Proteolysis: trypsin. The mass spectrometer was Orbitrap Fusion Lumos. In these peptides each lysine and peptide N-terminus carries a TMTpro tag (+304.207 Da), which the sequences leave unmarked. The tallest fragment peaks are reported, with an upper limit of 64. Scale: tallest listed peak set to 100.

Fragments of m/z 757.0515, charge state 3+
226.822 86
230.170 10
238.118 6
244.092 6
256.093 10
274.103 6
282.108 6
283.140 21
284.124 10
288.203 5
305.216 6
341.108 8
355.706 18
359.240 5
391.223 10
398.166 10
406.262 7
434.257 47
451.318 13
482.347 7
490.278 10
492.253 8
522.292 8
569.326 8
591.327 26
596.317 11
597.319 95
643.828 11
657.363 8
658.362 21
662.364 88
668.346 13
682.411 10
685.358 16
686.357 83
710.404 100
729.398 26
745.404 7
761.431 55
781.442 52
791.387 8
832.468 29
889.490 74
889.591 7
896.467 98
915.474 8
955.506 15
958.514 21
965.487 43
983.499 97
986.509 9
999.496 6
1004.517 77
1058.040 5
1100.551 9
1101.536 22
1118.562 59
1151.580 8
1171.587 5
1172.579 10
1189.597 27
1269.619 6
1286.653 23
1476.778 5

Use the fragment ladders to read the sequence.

The precursor is at m/z 757.0515, its charge is 3+, and its neutral mass is 2268.133 Da.

The y ladder begins at 19.018 (water plus a proton) and is read from the C-terminus:
y2 288.203: +269.185 = a gap that fits L/I + R (order open)
y3 359.240: +71.037 = A
y4 490.278: +131.038 = M
y5 591.327: +101.049 = T
y6 662.364: +71.037 = A
y7 761.431: +99.067 = V
y8 832.468: +71.037 = A
y9 889.490: +57.022 = G
y10 1004.517: +115.027 = a mass that would fit D
y11 1118.562: +114.045 = N
y12 1189.597: +71.035 = A
y13 1286.653: +97.056 = P
From the last y ion up to MH+: 982.49 = an open gap

b ladder, read from the N-terminal end, beginning with a proton (1.007):
b1 434.257: +433.250 = E with the terminal +304.21
b2 597.319: +163.062 = Y
b3 710.404: +113.085 = L/I
b4 781.442: +71.038 = A
b5 896.467: +115.025 = D
b6 983.499: +87.032 = S
b8 1151.580: +168.081 = a gap that fits A + P (order open)

Partial sequence: EYLADSPAN[115.027 Da]GAVATMA[269.185 Da]. L = Leu or Ile.

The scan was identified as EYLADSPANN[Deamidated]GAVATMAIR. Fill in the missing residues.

- N[Deamidated]: calculated 115.027, observed 115.027
- IR: calculated 269.185, observed 269.185
Peptide mass: 2268.138 Da (calculated).

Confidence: almost certain, 99%
Ions assigned: 710.40 b3+, 896.47 b5+, 983.50 b6+, 597.32 b2+, 662.36 y6+, 1004.52 y10+, 889.49 y9+, 1118.56 y11+, 761.43 y7+, 781.44 b4+, 434.26 b1+, 965.49 b6-H2O+, 832.47 y8+, 1189.60 y12+, 591.33 y5+, 1286.65 y13+, 1101.54 y11-NH3+, 283.14 int(PAN), 955.51 a6+, 643.83 y13++, 490.28 y4+, 398.17 int(PANN[Deamidated]), 1172.58 y12-NH3+, 682.41 a3+, 256.09 int(ADS-H2O), 1100.55 y11-H2O+, 986.51 y10-H2O+, 1151.58 b8+, 569.33 a2+, 406.26 a1+, 274.10 int(ADS), 244.09 int(N[Deamidated]GA), 305.22 cleaved tag, 1269.62 y13-NH3+, 288.20 y2+, 359.24 y3+, 1171.59 y12-H2O+